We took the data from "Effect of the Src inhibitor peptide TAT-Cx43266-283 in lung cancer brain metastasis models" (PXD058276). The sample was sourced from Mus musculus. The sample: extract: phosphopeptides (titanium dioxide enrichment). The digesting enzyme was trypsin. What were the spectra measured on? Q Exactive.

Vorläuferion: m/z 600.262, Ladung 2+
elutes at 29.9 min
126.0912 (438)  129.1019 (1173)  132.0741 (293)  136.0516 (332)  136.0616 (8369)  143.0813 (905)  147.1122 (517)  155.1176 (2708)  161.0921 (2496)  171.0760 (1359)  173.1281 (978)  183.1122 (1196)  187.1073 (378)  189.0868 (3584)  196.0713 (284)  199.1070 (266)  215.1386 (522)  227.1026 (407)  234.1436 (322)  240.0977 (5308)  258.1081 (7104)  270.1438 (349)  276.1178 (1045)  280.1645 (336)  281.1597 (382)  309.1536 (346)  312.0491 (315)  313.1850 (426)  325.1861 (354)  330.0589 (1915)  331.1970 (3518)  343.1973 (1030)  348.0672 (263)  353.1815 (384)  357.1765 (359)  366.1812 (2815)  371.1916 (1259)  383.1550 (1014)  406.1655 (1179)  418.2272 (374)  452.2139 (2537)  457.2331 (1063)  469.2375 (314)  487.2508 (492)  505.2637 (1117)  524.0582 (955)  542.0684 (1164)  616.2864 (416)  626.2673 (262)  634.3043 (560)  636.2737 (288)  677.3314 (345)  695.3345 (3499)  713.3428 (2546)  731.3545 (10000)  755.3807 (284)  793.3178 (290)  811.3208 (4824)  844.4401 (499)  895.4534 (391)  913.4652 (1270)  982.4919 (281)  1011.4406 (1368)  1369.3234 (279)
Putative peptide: TSS[Phospho]LPESSPSK (0.70); or TSSLPES[Phospho]SPSK (0.20)
The doubt is over which residue is modified.
Species: Mus musculus
Neutral mass: 1198.509 Da
What each peak is for the leading candidate:
m/z 129.1019: y1-H2O+
m/z 147.1122: y1+
m/z 161.0921: a2+
m/z 171.0760: b2-H2O+
m/z 189.0868: b2+
m/z 199.1070: PE-CO internal
m/z 227.1026: PE internal
m/z 234.1436: y2+
m/z 258.1081: b3-H3PO4+
m/z 313.1850: y3-H2O+
m/z 331.1970: y3+
m/z 357.1765: y7-H2O++
m/z 366.1812: y7++
m/z 371.1916: b4-H3PO4+
m/z 418.2272: y4+
m/z 457.2331: y9-H3PO4++
m/z 487.2508: y5-H2O+
m/z 505.2637: y5+
m/z 616.2864: y6-H2O+
m/z 634.3043: y6+
m/z 713.3428: y7-H2O+
m/z 731.3545: y7+
m/z 844.4401: y8+
m/z 913.4652: y9-H3PO4+
m/z 1011.4406: y9+